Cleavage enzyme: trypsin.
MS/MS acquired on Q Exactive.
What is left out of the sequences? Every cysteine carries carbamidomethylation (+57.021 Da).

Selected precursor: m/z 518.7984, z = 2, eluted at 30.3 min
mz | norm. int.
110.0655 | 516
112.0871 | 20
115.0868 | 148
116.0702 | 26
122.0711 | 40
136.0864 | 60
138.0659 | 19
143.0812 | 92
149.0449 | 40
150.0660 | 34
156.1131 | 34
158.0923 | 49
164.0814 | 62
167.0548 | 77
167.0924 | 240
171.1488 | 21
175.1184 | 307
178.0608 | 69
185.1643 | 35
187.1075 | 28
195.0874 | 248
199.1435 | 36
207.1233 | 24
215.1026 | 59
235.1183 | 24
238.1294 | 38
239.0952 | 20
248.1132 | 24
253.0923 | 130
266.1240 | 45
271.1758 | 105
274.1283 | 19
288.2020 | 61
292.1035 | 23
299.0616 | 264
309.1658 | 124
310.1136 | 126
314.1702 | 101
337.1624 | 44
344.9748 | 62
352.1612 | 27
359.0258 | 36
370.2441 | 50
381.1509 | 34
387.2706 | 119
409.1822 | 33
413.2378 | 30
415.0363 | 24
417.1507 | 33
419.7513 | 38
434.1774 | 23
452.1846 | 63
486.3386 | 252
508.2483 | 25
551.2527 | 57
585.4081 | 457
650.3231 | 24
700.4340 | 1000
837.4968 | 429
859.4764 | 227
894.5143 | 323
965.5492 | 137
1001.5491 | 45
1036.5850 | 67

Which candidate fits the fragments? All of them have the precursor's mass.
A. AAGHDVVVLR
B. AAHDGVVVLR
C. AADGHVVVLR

It's A: AAGHDVVVLR. Count the b and y ions that match: 14 for A, 11 for B and 11 for C.

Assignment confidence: 99%
Ions assigned: {"imm. R-17": 112.0871, "a2": 115.0868, "b2": 143.0812, "y1-17": 158.0923, "GH-28 internal": 167.0924, "VV-28 internal": 171.1488, "y1": 175.1184, "DV-28 internal": 187.1075, "GH internal": 195.0874, "VV internal": 199.1435, "DV internal": 215.1026, "HD internal": 253.0923, "AGH internal": 266.1240, "y2-17": 271.1758, "y2": 288.2020, "a4": 309.1658, "GHD internal": 310.1136, "DVV internal": 314.1702, "b4": 337.1624, "HDV internal": 352.1612, "y3-17": 370.2441, "AGHD internal": 381.1509, "y3": 387.2706, "GHDV internal": 409.1822, "DVVV internal": 413.2378, "b5-18": 434.1774, "b5": 452.1846, "y4": 486.3386, "b6": 551.2527, "y5": 585.4081, "b7": 650.3231, "y6": 700.4340, "y7": 837.4968, "y8": 894.5143, "y9": 965.5492, "parent": 1036.5850}